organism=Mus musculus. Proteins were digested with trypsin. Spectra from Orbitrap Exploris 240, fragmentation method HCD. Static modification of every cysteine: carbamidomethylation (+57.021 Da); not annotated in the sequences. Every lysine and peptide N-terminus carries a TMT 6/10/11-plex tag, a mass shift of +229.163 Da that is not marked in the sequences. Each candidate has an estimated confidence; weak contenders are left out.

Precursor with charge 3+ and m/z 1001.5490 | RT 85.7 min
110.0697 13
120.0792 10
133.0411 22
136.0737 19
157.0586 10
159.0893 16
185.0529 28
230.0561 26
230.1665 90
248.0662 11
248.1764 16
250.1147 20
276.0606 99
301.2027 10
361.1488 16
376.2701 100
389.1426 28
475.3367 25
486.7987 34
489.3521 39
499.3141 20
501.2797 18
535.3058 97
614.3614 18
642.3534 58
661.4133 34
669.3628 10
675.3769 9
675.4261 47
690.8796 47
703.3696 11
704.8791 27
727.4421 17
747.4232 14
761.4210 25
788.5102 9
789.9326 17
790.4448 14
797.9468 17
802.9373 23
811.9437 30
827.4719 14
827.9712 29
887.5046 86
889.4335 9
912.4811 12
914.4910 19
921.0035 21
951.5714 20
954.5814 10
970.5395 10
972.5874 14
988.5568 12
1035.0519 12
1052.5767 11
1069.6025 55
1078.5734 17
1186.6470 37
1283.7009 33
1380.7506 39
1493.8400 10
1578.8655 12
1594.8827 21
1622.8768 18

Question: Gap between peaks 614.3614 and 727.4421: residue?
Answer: That is a gap of 113.0807, so it matches leucine or isoleucine (L/I) (residue mass 113.0841).

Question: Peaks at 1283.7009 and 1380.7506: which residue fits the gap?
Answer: Observed 97.0497, residue mass 97.0528, matched to proline (P).

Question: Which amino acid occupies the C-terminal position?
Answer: K, lysine.

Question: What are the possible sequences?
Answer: AAEILARDGPNALTPPPTTPEWVK 0.99

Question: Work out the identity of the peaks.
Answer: imm W at 159.0893 | tag ion at 230.1665 | b1 at 301.2027 | y1 at 376.2701 | y2 at 475.3367 | b3 at 501.2797 | b8^2 at 535.3058 | b4 at 614.3614 | y9^2 at 642.3534 | y3 at 661.4133 | b11^2 at 669.3628 | y10^2 at 690.8796 | b12^2 at 704.8791 | b5 at 727.4421 | b13^2 at 761.4210 | y12^2 at 797.9468 | b14-H2O^2 at 802.9373 | b14^2 at 811.9437 | y5 at 887.5046 | b7 at 954.5814 | y6-H2O at 970.5395 | y6 at 988.5568 | b8-NH3 at 1052.5767 | b8 at 1069.6025 | y8 at 1186.6470 | y9 at 1283.7009 | y10 at 1380.7506 | y12 at 1594.8827 | b14 at 1622.8768

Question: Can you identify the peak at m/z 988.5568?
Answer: m/z 988.5568 is identified as y6, representing the last 6 residues (TPEWVK), charge 1+.

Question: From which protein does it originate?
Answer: Sodium/potassium-transporting ATPase subunit alpha-1 (Atp1a1, Q8VDN2), residues 68 to 91.